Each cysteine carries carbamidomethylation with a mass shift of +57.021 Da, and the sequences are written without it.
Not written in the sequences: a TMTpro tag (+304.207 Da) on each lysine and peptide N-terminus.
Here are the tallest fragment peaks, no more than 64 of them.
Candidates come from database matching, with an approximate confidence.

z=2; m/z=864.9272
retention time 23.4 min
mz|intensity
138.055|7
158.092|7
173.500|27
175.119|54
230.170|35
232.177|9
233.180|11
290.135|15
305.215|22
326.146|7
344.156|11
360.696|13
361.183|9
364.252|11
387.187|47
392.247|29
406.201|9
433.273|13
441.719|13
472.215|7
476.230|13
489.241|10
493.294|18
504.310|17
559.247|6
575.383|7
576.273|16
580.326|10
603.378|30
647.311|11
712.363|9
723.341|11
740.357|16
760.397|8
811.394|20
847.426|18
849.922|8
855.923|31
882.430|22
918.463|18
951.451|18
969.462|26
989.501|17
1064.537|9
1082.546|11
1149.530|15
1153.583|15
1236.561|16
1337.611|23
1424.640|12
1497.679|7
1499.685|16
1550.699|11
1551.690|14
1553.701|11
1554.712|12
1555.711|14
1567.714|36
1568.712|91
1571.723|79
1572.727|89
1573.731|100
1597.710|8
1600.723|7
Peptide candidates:
- STSCAASLASQGER 99%
Observed mass: 1727.840 Da
Stretches of unproven order: G12-E13
Fragment ions:
m/z 175.119: y1 +R
m/z 361.183: y3 +GE
m/z 489.241: y4 +Q
m/z 576.273: y5 +S
m/z 647.311: y6 +A
m/z 760.397: y7 +L
m/z 847.426: y8 +S
m/z 918.463: y9 +A
m/z 989.501: y10 +A
m/z 1149.530: y11 +C
m/z 1236.561: y12 +S
m/z 1337.611: y13 +T
m/z 392.247: b1 +S
m/z 493.294: b2 +T
m/z 580.326: b3 +S
m/z 740.357: b4 +C
m/z 811.394: b5 +A
m/z 882.430: b6 +A
m/z 969.462: b7 +S
m/z 1082.546: b8 +L
m/z 1153.583: b9 +A
m/z 158.092: y1-NH3
m/z 344.156: y3-NH3
m/z 472.215: y4-NH3
m/z 559.247: y5-NH3
m/z 951.451: b7-H2O
m/z 1064.537: b8-H2O
m/z 364.252: a1
m/z 712.363: a4
m/z 855.923: prec-H2O++
m/z 305.215: cleaved tag

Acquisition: The biological source of the sample is Rattus norvegicus. Recorded for this sample: material: whole brain. Peptides were produced with trypsin as the protease. Fragment spectra were generated by HCD and measured on Orbitrap Fusion.